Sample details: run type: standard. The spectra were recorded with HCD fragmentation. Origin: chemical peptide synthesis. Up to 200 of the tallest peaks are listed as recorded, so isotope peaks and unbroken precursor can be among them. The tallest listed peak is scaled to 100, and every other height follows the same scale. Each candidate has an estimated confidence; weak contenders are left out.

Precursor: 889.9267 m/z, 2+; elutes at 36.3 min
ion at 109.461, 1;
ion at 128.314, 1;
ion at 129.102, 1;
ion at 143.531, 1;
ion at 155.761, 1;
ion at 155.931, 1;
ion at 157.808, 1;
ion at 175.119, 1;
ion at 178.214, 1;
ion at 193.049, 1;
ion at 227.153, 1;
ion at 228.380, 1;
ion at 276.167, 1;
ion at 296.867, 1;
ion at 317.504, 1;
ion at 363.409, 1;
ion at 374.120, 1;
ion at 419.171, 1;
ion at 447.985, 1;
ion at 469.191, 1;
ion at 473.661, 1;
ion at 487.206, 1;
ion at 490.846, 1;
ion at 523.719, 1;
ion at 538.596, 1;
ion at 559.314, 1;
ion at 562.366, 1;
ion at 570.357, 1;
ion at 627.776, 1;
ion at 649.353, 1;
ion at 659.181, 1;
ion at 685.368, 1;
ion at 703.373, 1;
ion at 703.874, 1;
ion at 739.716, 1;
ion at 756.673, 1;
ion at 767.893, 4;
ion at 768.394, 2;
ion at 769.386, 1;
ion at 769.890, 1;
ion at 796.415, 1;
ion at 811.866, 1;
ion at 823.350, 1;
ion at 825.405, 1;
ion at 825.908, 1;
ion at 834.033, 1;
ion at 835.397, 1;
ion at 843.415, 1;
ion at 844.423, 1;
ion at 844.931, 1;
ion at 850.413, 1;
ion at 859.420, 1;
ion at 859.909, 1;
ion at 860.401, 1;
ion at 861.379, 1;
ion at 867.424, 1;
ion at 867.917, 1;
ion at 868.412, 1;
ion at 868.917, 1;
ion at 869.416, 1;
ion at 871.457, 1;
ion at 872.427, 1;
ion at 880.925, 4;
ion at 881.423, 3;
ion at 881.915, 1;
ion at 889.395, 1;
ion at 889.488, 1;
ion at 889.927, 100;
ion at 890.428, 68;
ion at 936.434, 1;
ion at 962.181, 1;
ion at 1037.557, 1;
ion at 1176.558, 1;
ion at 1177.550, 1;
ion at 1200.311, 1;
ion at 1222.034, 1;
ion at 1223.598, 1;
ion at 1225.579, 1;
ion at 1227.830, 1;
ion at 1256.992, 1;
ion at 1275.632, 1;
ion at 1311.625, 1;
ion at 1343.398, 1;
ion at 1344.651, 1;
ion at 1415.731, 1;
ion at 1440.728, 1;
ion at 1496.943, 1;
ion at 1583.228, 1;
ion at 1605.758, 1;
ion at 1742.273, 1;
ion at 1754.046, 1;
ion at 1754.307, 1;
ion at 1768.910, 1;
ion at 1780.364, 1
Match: EDELVTRINSWC(cam)TR (firm)
Formula: C74H119N23O26S | Theoretical neutral mass: 1777.8417 Da | Share of listed intensity explained: 95% | Backbone bonds with an ion: 8 of 13 | Precursor neutral mass: 1777.839 Da | Stretches of unproven order: V5-R7, N9-C12
Identified fragments: 889.927 parent++; 890.428 parent++ M+1; 880.925 parent-H2O++; 767.893 y12++; 881.423 parent-H2O++ M+1; 768.394 y12++ M+1; 703.373 y11++; 825.405 y13++; 825.908 y13++ M+1; 703.874 y11++ M+1; 1176.558 y9-NH3; 175.119 y1; 936.434 y7; 823.350 y6; 487.206 b4; 1275.632 y10-NH3; 374.120 b3; 419.171 y3-NH3; 469.191 b4-H2O; 843.415 b7; 276.167 y2